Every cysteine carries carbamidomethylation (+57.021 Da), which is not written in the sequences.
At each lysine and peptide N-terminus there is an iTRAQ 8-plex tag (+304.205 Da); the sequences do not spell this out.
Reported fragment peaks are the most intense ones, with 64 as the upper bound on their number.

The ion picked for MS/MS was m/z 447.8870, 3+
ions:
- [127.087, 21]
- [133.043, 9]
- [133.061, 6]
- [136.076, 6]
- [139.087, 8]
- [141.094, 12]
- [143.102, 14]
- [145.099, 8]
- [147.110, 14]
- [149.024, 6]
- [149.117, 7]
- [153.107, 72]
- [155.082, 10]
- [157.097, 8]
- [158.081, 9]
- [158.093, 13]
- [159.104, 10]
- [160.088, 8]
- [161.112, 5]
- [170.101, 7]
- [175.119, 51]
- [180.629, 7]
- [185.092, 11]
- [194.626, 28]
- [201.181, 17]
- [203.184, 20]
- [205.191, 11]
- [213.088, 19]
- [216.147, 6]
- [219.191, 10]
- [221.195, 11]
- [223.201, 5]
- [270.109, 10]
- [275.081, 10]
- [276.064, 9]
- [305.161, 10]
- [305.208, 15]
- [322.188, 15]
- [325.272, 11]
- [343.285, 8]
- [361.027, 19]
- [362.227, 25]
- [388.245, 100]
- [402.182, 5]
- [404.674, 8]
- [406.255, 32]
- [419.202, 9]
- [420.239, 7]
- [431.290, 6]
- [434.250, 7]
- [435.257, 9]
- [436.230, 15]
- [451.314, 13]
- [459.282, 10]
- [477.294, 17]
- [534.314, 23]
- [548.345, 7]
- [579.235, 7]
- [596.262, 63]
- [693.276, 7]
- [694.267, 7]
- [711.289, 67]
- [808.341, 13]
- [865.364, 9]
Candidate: TAGPDCNFR (0.99)
Molecular formula: C49[13C]7H88N17[15N]O18S
Monoisotopic mass: 1340.6450 Da
Share of listed intensity explained: 35%
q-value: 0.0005
Stretches of unproven order: T1-A2
Labelled peaks: 175.119 y1 | 322.188 y2 | 436.230 y3 | 596.262 y4 | 711.289 y5 | 808.341 y6 | 404.674 y6(2+) | 865.364 y7 | 477.294 b2 | 534.314 b3 | 158.093 y1-17 | 305.161 y2-17 | 419.202 y3-17 | 579.235 y4-17 | 693.276 y5-18 | 694.267 y5-17 | 459.282 b2-18 | 270.109 int(GPD) | 133.043 immonium C(cam)

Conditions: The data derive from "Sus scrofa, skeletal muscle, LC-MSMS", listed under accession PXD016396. Sample from Sus scrofa domesticus. Experimental condition: run type: fraction series; strain: Duroc x Landrace x Large White crossbred; material: longissimus dorsi skeletal muscle; multiplexed diets: control (1.31% lysine), lysine deficiency (0.83% lysine), lysine rescue, pooled reference; fraction: 10. enzyme=trypsin. Precursors were fragmented using HCD; instrument: Orbitrap Fusion.